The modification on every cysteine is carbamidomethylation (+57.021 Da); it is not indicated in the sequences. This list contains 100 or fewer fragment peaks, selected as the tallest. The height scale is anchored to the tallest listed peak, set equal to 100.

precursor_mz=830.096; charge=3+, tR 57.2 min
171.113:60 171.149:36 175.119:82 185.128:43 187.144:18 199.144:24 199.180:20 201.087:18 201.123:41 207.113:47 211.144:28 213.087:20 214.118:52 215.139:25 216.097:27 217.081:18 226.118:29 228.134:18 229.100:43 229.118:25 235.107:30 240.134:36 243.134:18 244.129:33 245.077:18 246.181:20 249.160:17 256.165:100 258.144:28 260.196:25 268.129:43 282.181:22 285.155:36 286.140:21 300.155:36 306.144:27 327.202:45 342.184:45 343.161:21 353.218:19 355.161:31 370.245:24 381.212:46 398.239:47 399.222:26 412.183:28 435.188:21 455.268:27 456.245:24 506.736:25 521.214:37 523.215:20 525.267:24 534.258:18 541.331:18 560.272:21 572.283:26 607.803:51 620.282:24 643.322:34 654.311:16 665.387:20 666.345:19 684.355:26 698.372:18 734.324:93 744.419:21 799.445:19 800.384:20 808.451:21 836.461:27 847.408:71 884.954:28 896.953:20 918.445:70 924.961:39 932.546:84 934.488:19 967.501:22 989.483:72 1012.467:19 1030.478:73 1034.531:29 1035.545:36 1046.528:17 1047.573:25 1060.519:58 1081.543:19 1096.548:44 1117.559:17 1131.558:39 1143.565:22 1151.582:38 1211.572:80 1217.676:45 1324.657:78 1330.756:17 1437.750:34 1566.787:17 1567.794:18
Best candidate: AALAALEGPQEIIDEMSAEFVKR - 0.98
Modified residues: none | Monoisotopic mass: 2487.2679 Da | Matched intensity: 26% | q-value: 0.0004 | Measured neutral mass: 2487.266 Da | Stretches of unproven order: A1-L3, G8-Q10, S17-K22
Explained peaks: 175.12 [y1 +R], 836.46 [y7], 967.50 [y8 +M], 1096.55 [y9 +E], 1211.57 [y10 +D], 1324.66 [y11 +I], 1437.75 [y12 +I], 1566.79 [y13 +E], 924.96 [y16^2 +GPQ], 989.48 [y17^2 +E], 1081.54 [y19^2 +AL], 256.17 [b3 +AAL], 327.20 [b4 +A], 398.24 [b5 +A], 370.25 [a5], 300.16 [internal LEG], 355.16 [internal PQE], 412.18 [internal EGPQ], 435.19 [internal SAEF], 1567.79 [y13 iso1]

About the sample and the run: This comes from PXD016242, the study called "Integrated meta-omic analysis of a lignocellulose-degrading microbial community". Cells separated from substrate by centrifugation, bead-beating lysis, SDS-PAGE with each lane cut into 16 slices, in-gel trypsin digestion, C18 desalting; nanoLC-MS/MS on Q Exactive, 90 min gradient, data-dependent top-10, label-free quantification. Recorded for this sample: organism: SEM1b microbial consortium (Ruminiclostridium thermocellum, Coprothermobacter proteolyticus, Methanothermobacter thermautotrophicus and others); material: cells from culture; medium: spruce cellulose medium; time: 13 h. For digestion, trypsin was used. MS/MS on Q Exactive, fragmentation by HCD.